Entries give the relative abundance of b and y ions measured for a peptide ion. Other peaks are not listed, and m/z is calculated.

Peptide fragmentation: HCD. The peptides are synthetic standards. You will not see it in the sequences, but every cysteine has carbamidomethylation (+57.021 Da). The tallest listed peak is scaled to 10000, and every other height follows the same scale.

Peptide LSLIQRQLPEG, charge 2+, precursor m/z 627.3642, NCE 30
```
302.135	10000 y3
952.594	6899 b8
827.437	2600 y7
839.510	1899 b7
940.521	1801 y8
201.123	1100 b2
699.378	900 y6
1053.605	900 y9
314.207	700 b3
420.259	700 b7++
1140.637	600 y10
205.082	400 y2
415.219	400 y4
476.801	400 b8++
711.451	400 b6
427.292	200 b4
527.306	100 y9++
```

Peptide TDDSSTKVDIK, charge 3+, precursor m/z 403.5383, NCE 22
```
554.280	10000 y10++
260.197	6899 y2
496.767	6802 y9++
217.082	2300 b2
475.209	1400 b9++
439.253	1300 y8++
147.113	1100 y1
332.109	500 b3
395.737	400 y7++
474.292	400 y4
790.467	300 y7
375.224	200 y3
602.387	200 y5
703.435	200 y6
949.411	200 b9
352.221	100 y6++
735.316	100 b7
877.499	100 y8
```

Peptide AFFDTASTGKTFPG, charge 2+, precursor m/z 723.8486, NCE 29
```
173.092	10000 y2
219.113	2200 b2
794.404	1400 y8
1274.605	1200 b12
1127.537	800 b11
320.160	700 y3
606.325	700 y6
865.441	600 y9
582.256	500 b5
707.372	500 y7
966.489	500 y10
1228.584	500 y12
481.208	400 b4
653.293	400 b6
1026.489	400 b10
366.181	300 b3
1081.516	300 y11
```

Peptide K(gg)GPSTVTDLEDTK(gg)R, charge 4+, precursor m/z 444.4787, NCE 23
```
546.270	10000 y8++
585.299	5601 b5
633.331	4099 y4
762.374	3501 y5
438.233	3401 y6++
495.746	2200 y7++
595.804	1801 y9++
364.516	1400 y8+++
431.221	1400 y10+++
684.367	1400 b6
875.458	1400 y6
300.167	1200 b2
518.305	1000 y3
484.251	900 b4
646.328	900 y10++
175.119	700 y1
397.539	700 y9+++
393.211	600 b7++
417.257	600 y2
689.844	600 y11++
990.485	600 y7
492.583	500 y12+++
259.656	400 y3++
317.169	400 y4++
381.691	300 y5++
397.219	300 b3
450.725	300 b8++
511.590	300 y13+++
1091.533	300 y8
342.687	200 b6++
293.153	100 b5++
```

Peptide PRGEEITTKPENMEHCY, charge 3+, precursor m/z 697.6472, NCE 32
```
1079.392	10000 y8
342.112	7598 y2
569.268	7402 b5
1012.542	6201 b9
479.171	6001 y3
884.447	6001 b8
682.352	5801 b6
540.200	4800 y8++
875.415	4600 b15++
783.400	3201 b7
806.885	3201 b14++
739.254	1600 y5
182.081	1400 y1
555.301	1400 b10++
982.339	1400 y7
254.161	1200 b2
604.247	1000 y9++
608.213	1000 y4
440.225	800 b4
676.844	800 b12++
742.364	800 b13++
285.138	600 b5++
392.203	600 b7++
506.775	600 b9++
1207.487	600 y9
341.680	400 b6++
442.727	400 b8++
```

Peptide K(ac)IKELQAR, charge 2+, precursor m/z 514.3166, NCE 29
```
744.436	10000 y6
616.341	4500 y5
175.119	3701 y1
372.722	2400 y6++
284.197	2300 b2
857.520	1899 y7
487.299	1801 y4
853.514	1400 b7
541.334	900 b4
374.215	800 y3
429.264	700 y7++
246.156	300 y2
654.419	300 b5
```

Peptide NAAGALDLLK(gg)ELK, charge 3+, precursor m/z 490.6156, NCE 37
```
631.377	10000 y4
744.461	7598 y5
972.572	6201 y7
186.087	4500 b2
147.113	3999 y1
857.545	3000 y6
260.197	2900 y2
389.239	2700 y3
385.183	1400 b5
1085.656	1300 y8
257.124	1200 b3
314.146	800 b4
613.294	800 b7
429.276	500 y6++
498.267	300 b6
543.332	300 y8++
```

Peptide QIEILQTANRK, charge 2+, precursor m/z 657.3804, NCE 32
```
830.484	10000 y7
1072.611	10000 y9
717.400	8887 y6
943.568	5137 y8
589.342	5000 y5
242.150	3611 b2
371.193	3333 b3
147.113	2917 y1
488.294	2222 y4
584.328	1805 b10++
415.746	1666 y7++
536.809	1528 y9++
484.277	555 b4
```

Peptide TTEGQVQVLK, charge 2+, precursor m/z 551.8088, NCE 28
```
900.515	10000 y8
203.103	7798 b2
771.472	7598 y7
487.324	2600 y4
586.392	2600 y5
147.113	2400 y1
260.197	2400 y2
359.265	2000 y3
501.285	1300 y9++
714.451	1000 y6
1001.563	700 y9
332.145	400 b3
450.761	400 y8++
517.225	300 b5
389.167	200 b4
616.294	200 b6
744.352	200 b7
843.421	200 b8
```